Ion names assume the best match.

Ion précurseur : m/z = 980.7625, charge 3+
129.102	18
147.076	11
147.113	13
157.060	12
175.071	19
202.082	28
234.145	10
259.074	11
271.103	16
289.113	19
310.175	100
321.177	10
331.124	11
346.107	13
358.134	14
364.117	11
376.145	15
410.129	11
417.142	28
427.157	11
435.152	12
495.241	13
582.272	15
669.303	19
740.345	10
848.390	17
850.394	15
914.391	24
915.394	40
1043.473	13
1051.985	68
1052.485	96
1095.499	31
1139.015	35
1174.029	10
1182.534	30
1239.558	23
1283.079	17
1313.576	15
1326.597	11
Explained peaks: 147.113 = y1 +K; 234.145 = y2 +S; 321.177 = y3 +S; 495.241 = y5 +SS; 582.272 = y6 +S; 669.303 = y7 +S; 740.345 = y8 +A; 1313.576 = y14; 848.390 = y17(2+) +RPE; 1051.985 = y20(2+) +PFY; 1095.499 = y21(2+) +S; 1139.015 = y22(2+) +S; 1182.534 = y23(2+) +S; 1239.558 = y24(2+) +N; 1283.079 = y25(2+) +S; 1326.597 = y26(2+) +S; 175.071 = b2 +SS; 289.113 = b3 +N; 376.145 = b4 +S; 129.102 = y1-18; 1043.473 = y20-17(2+); 1174.029 = y23-17(2+); 157.060 = b2-18; 271.103 = b3-18; 358.134 = b4-18; 147.076 = a2; 202.082 = int. SN; 1052.485 = y20(2+) 13C
Peptide call: SSNSSNSSSPFYRPEPSSSTNASSSSSSK
Confidence in the match: high, 99%
Explained intensity: 68% | Backbone bonds with an ion: 17 of 28 | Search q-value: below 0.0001 | From protein: Integrator complex subunit 12 (IntS12, Q9VBB3) | Location: 225-253

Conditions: The biological source of the sample is Drosophila melanogaster. Proteolysis: trypsin. Tandem mass spectra were obtained on Q Exactive by means of HCD fragmentation.